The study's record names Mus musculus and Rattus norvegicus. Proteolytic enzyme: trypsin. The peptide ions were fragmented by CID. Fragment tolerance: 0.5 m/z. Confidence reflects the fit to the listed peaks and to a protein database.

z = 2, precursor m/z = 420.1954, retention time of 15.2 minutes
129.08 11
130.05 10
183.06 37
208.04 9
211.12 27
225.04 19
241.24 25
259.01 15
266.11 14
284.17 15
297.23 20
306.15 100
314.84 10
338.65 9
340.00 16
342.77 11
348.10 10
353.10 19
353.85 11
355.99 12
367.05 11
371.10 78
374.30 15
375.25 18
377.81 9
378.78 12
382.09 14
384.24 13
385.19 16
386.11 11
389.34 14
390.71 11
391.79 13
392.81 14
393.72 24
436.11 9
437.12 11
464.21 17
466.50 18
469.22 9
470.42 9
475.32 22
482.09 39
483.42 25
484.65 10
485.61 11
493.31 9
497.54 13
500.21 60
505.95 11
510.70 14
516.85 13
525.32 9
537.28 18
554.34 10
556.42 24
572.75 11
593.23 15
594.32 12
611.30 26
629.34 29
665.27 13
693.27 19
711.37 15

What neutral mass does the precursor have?
838.376 Da; that is (m/z − 1.00728) times 2.

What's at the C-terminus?
It is lysine (K).

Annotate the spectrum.
y1-18 129.08; a2 183.06; b2 211.12; y2-18 266.11; y2 284.17; y5-18(2+) 306.15; b3 340.00; y3 371.10; b4 469.22; y4 500.21; y5 629.34; b6 693.27

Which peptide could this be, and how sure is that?
[Gln->pyro-Glu]-QVEESHK
Conf.: 99%

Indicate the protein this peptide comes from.
Noelin (Olfm1, O88998, Mus musculus), residues 138 to 144 (shared; other genes: 1).

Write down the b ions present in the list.
b2, b3, b4 and b6.

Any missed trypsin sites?
None were missed.